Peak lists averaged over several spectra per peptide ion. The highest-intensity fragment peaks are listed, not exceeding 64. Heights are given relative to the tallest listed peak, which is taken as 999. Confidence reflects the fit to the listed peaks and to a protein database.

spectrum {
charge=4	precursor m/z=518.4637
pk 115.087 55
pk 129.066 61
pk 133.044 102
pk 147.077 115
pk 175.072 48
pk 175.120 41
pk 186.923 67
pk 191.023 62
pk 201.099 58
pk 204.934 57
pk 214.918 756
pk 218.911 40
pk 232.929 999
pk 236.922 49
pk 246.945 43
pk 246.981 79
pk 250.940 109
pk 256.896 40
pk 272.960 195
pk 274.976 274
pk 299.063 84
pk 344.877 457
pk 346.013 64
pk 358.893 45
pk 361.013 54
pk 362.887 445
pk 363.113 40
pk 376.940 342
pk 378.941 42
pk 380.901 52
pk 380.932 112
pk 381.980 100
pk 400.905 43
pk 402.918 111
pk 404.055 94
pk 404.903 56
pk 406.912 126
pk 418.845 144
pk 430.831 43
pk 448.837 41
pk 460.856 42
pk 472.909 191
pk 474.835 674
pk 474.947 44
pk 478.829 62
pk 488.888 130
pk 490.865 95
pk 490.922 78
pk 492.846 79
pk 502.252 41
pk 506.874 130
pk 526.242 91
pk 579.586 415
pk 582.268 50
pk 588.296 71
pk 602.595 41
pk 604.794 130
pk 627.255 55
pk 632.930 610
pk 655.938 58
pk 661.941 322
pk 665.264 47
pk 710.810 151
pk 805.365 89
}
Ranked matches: {"SSC[+57.0215]C[+57.0215]RPC[+57.0215]C[+57.0215]C[+57.0215]VRPVC[+57.0215]GR": "99%"}
Molecular formula: C76H131N31O25S6; Calculated mass: 2069.8257 Da; Intensity explained: 16%; Bond coverage: 9 of 15
Labelled peaks:
* 133.044 = imm(C(cam))
* 147.077 = a2
* 175.072 = b2
* 175.120 = y1
* 474.947 = y14⁴⁺
* 502.252 = y8²⁺
* 526.242 = y12³⁺
* 579.586 = y13³⁺
* 582.268 = y9²⁺
* 588.296 = y5
* 661.941 = y15³⁺
* 710.810 = y11²⁺

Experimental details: Sample from Homo sapiens. The experiment used HCD for fragmentation.